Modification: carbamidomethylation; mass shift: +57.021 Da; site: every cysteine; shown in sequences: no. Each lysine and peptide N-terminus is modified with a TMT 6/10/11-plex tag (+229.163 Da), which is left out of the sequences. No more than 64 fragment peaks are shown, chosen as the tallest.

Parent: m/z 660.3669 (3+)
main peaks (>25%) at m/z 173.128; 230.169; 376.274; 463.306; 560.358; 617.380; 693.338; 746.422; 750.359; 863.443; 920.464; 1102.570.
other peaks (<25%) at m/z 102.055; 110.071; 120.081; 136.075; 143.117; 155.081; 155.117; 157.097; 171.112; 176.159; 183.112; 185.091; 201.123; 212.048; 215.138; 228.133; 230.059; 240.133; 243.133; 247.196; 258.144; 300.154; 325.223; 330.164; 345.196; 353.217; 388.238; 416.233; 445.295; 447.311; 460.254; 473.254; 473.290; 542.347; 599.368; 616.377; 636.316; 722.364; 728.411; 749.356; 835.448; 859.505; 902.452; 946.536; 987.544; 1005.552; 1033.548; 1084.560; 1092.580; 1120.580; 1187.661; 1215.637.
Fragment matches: 376.274 [y1] | 463.306 [y2] | 560.358 [y3] | 617.380 [y4] | 746.422 [y5] | 859.505 [y6] | 946.536 [y7] | 345.196 [b1] | 416.233 [b2] | 473.254 [b3] | 636.316 [b4] | 693.338 [b5] | 750.359 [b6] | 863.443 [b7] | 920.464 [b8] | 1033.548 [b9] | 1120.580 [b10] | 445.295 [y2-H2O] | 542.347 [y3-H2O] | 599.368 [y4-H2O] | 728.411 [y5-H2O] | 902.452 [b8-H2O] | 1102.570 [b10-H2O] | 388.238 [a2] | 722.364 [a6] | 835.448 [a7] | 1005.552 [a9] | 1092.580 [a10] | 143.117 [int(GL-CO)] | 155.081 [int(GP)] | 157.097 [int(PS-CO)] | 171.112 [int(GL)] | 173.128 [int(LS-CO)] | 183.112 [int(LS-H2O)] | 185.091 [int(PS)] | 201.123 [int(LS)] | 215.138 [int(IE-CO)] | 228.133 [int(GGL)] | 240.133 [int(GLS-H2O)] | 243.133 [int(IE)] | 258.144 [int(GLS)] | 300.154 [int(IEG)] | 330.164 [int(SIE)] | 102.055 [immonium E] | 136.075 [immonium Y] | 230.169 [whole tag]
Candidate sequences:
  DAGYGGLGLSIEGPSK, 0.99
Mods: only the fixed ones
Molecular formula: C82[13C]8H145N19[15N]2O28
Calculated mass: 1978.0777 Da
Precursor mass error: +0.6 ppm
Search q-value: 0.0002
Source protein: Calponin-homology (CH) domain-containing protein (NEMVEDRAFT_v1g239614, A7RNL3)
Location: 2807-2822
Observed mass: 1978.079 Da
Order not shown by the fragments: none

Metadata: The specimen is from Nematostella vectensis. The peptides come from proteins digested with trypsin. Spectra from Q Exactive.